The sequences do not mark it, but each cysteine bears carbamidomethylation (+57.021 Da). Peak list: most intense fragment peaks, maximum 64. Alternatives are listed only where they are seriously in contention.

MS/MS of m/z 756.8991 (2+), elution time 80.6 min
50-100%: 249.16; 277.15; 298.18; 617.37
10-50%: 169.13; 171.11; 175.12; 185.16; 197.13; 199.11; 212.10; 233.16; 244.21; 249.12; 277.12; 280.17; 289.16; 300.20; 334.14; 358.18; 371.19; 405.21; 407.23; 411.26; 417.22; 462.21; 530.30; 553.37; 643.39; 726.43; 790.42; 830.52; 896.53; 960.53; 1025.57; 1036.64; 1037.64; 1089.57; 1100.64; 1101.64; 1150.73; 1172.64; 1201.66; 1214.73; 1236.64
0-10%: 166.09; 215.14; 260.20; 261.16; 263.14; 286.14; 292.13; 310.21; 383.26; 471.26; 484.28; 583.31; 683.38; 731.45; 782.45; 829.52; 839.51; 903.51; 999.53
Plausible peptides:
* YLFEGLM[+15.9949]ILQNR (confidence 0.99)
PTMs: oxidation on M7 | Molecular formula: C69H109N17O19S | Theoretical neutral mass: 1511.7806 Da | Error: +2.0 ppm | Explained intensity: 43% | From protein: Glutamine--fructose-6-phosphate aminotransferase [isomerizing] (EHI_029560, C4M7V7) | Precursor neutral mass: 1511.784 Da
Peak labels: 175.12 [y1], 249.16 [a2], 277.15 [b2], 289.16 [y2], 334.14 [internal-FEG], 417.22 [y3], 530.30 [y4], 643.39 [y5], 726.43 [y6-CH4SO], 790.42 [y6], 839.51 [y7-CH4SO], 896.53 [y8-CH4SO], 903.51 [y7], 960.53 [y8], 1025.57 [y9-CH4SO], 1089.57 [y9], 1172.64 [y10-CH4SO], 1236.64 [y10]
Apparently also in the isolation window: TPVIGDVVIPIM[+15.9949]LK/2 at m/z 755.95, with 199.11 [b2], 260.20 [y2], 298.18 [b3], 407.23 [y3], 411.26 [b4], 583.31 [b6], 617.37 [y5], 829.52 [y7], 1100.64 [y10]

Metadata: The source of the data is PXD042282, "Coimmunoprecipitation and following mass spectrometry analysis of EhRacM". The sample originates from Entamoeba histolytica HM-1:IMSS. Sample details: strain: HM-1:IMSS; material: trophozoites; genotype: HA-EhRacM overexpression; treatment: DSP crosslinking; medium: BIS medium; extract: anti-HA co-immunoprecipitation eluate. Peptides were produced with trypsin as the protease. Which instrument? Orbitrap Fusion Lumos.